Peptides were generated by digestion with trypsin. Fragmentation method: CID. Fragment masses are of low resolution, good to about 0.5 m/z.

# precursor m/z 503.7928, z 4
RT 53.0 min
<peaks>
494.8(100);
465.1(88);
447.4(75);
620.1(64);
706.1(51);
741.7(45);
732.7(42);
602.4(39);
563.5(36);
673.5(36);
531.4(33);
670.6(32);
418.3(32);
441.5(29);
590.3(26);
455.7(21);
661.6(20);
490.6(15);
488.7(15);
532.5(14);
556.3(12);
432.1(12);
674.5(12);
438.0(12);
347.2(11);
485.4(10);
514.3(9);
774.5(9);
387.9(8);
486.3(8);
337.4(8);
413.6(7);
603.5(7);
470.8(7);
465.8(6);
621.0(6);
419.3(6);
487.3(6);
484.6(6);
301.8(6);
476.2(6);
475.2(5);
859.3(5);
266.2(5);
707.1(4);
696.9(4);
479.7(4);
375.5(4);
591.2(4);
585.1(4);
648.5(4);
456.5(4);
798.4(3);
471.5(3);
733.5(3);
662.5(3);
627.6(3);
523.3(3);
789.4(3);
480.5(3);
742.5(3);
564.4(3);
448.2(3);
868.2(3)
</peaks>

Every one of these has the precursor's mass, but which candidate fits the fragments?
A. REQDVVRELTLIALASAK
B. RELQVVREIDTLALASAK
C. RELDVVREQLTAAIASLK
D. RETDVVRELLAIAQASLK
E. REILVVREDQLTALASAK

C
How many b and y ions match? 9 for A, 11 for B, 25 for C, 12 for D and 7 for E.

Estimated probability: 99%
Peak assignments:
494.8  b13^3
447.4  b11^3
620.1  b10^2
706.1  b12^2
741.7  b13^2
602.4  y6
563.5  b9^2
673.5  y7
531.4  y5
670.6  b11^2
418.3  y4
532.5  y5 13C
556.3  b15^3
674.5  y7 13C
347.2  y3
514.3  b4
774.5  y8
387.9  y8^2
337.4  y7^2
603.5  y6 13C
419.3  y4 13C
266.2  y5^2